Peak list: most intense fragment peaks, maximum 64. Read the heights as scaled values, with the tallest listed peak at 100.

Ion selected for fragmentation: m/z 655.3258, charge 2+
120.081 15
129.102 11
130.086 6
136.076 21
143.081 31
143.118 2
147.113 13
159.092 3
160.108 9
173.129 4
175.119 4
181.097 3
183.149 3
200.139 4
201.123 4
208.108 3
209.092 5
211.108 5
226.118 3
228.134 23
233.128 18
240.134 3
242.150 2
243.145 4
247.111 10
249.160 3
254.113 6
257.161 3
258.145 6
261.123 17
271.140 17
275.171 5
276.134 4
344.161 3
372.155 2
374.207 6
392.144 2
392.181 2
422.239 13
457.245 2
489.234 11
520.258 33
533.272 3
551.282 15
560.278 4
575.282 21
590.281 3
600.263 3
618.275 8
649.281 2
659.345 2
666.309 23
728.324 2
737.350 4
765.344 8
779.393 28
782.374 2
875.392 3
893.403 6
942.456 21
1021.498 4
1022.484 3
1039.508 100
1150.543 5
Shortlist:
1. (carb)-VQPYLDEFQK: leaning
Measured neutral mass: 1308.637 Da
Identified fragments: 120.081 (imm F), 129.102 (y1-H2O), 130.086 (y1-NH3), 136.076 (imm Y), 143.081 (b1), 147.113 (y1), 226.118 (int QP), 233.128 (int PY-CO), 243.145 (a2), 254.113 (b2-NH3), 257.161 (y2-H2O), 258.145 (y2-NH3), 261.123 (int PY), 271.140 (b2), 275.171 (y2), 276.134 (int FQ), 374.207 (int PYL), 392.144 (int DEF), 392.181 (int YLD), 422.239 (y3), 489.234 (int PYLD), 520.258 (y8²⁺), 533.272 (y4-H2O), 551.282 (y4), 575.282 (y9-H2O²⁺), 618.275 (int PYLDE), 649.281 (y5-NH3), 666.309 (y5), 765.344 (int PYLDEF), 779.393 (y6), 942.456 (y7), 1021.498 (y8-H2O), 1022.484 (y8-NH3), 1039.508 (y8), 1150.543 (y9-NH3)

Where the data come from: Species sampled: Homo sapiens. Recorded for this sample: strain: LX-2; material: hepatic stellate cell lysate (in vitro labeling); comparison: 10 µM DP-PT probe versus 10 µM DP-PT probe plus 50 µM DP. The enzyme used for digestion was trypsin. Which instrument and fragmentation? Q Exactive and HCD.